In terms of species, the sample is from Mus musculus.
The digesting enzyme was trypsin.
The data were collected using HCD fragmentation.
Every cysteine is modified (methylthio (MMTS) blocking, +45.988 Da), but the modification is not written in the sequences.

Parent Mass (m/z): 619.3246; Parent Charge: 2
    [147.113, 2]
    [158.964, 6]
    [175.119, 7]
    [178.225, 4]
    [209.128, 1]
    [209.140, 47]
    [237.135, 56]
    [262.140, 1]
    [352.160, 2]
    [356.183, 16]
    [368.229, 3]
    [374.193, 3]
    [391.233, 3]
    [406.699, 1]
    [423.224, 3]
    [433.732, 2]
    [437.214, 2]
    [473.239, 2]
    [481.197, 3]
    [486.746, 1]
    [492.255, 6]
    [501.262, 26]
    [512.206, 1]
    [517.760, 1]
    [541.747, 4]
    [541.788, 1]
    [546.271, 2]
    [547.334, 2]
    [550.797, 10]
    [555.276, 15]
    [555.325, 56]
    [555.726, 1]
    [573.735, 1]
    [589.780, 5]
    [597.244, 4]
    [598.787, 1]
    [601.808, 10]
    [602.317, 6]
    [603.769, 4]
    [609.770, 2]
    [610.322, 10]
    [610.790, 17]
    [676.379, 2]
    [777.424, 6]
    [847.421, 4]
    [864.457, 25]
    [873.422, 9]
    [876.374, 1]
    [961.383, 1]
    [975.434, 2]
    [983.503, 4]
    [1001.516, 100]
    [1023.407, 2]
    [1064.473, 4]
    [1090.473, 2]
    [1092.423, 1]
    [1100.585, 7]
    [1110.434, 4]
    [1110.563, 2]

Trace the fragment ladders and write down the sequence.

The precursor appears at m/z 619.3246 with charge 2+; its neutral mass is 1236.635 Da.

y ladder as read from the C-terminus, with water plus a proton (19.018) as the base:
y1 147.113: +128.095 = K
y3 391.233: +244.120 = tentatively F + P, or L/I + M, order unknown
y4 547.334: +156.101 = R
y5 676.379: +129.045 = E
y6 777.424: +101.045 = T
y7 864.457: +87.033 = S
y8 1001.516: +137.059 = H
y9 1100.585: +99.069 = V
Gap from the last y ion to MH+: 137.06 = H

b series, N-terminal residue first, counted from a proton (1.007):
b2 237.135: +236.128 = tentatively H + V, order unknown
b3 374.193: +137.058 = H
b 847.421: +473.228 = residues not identified by this step
MH+ minus water minus the last b ion: 372.21 = residues not identified by this step

Result: HVHSTER{244.120}K, incomplete where a mass is shown.

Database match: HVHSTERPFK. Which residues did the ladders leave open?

244.120 Da is PF, whose residues add up to 244.121.
Total: 1236.636 Da calculated, 1236.635 Da from the precursor.

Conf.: 99%
Fragment ions:
- 147.113: y1
- 209.140: a2
- 237.135: b2
- 356.183: b3-H2O
- 374.193: b3
- 391.233: y3
- 492.255: y8-H2O++
- 501.262: y8++
- 541.788: y9-H2O++
- 546.271: b9++
- 547.334: y4
- 550.797: y9++
- 610.322: precursor-H2O++
- 676.379: y5
- 777.424: y6
- 847.421: b7
- 864.457: y7
- 983.503: y8-H2O
- 1001.516: y8
- 1100.585: y9
Likely also present: KSTQETHCMK [z=2] - b8 961.383, y8 1023.407, b9 1092.423, y9 1110.434